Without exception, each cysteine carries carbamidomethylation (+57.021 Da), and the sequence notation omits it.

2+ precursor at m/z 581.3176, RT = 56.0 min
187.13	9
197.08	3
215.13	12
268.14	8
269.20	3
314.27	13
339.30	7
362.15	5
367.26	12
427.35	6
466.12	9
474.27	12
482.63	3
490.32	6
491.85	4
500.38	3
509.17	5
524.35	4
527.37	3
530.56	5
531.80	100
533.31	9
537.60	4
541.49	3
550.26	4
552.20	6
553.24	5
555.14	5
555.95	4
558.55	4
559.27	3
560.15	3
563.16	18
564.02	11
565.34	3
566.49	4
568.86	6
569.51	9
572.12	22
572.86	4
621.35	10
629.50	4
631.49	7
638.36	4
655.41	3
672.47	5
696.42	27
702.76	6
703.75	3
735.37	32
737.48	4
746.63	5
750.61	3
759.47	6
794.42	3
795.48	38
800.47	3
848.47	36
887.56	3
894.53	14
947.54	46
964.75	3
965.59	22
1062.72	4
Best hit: TLVLNMQTNK
Estimated confidence: confident
Intensity explained: 35%; Source protein: Uncharacterized protein (NWMN_0798, A0A0H3KFA8); Order not fixed by the main ion series: T1-L2, T8-K10
Fragment annotation:
187.13	9 (a2)
197.08	3 (b2-H2O)
215.13	12 (b2)
268.14	8 (unassigned)
269.20	3 (unassigned)
314.27	13 (b3)
339.30	7 (unassigned)
362.15	5 (y3)
367.26	12 (unassigned)
427.35	6 (b4)
466.12	9 (unassigned)
474.27	12 (y8 2+)
482.63	3 (unassigned)
490.32	6 (y4)
491.85	4 (unassigned)
500.38	3 (unassigned)
509.17	5 (unassigned)
524.35	4 (b5-NH3)
527.37	3 (unassigned)
530.56	5 (unassigned)
531.80	100 (unassigned)
533.31	9 (unassigned)
537.60	4 (unassigned)
541.49	3 (b5)
550.26	4 (unassigned)
552.20	6 (unassigned)
553.24	5 (unassigned)
555.14	5 (unassigned)
555.95	4 (unassigned)
558.55	4 (unassigned)
559.27	3 (unassigned)
560.15	3 (unassigned)
563.16	18 (unassigned)
564.02	11 (unassigned)
565.34	3 (unassigned)
566.49	4 (unassigned)
568.86	6 (unassigned)
569.51	9 (unassigned)
572.12	22 (p-H2O 2+)
572.86	4 (unassigned)
621.35	10 (y5)
629.50	4 (unassigned)
631.49	7 (unassigned)
638.36	4 (unassigned)
655.41	3 (b6-NH3)
672.47	5 (b6)
696.42	27 (unassigned)
702.76	6 (unassigned)
703.75	3 (unassigned)
735.37	32 (y6)
737.48	4 (unassigned)
746.63	5 (unassigned)
750.61	3 (unassigned)
759.47	6 (unassigned)
794.42	3 (unassigned)
795.48	38 (unassigned)
800.47	3 (b7)
848.47	36 (y7)
887.56	3 (unassigned)
894.53	14 (unassigned)
947.54	46 (y8)
964.75	3 (unassigned)
965.59	22 (unassigned)
1062.72	4 (unassigned)

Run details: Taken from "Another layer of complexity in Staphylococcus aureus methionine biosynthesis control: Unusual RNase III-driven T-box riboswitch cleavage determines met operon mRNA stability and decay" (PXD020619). The biological source of the sample is Staphylococcus aureus subsp. aureus str. Newman. The proteins underwent trypsin digestion. MS/MS fragmentation: CID. Fragment tolerance: 0.5 m/z.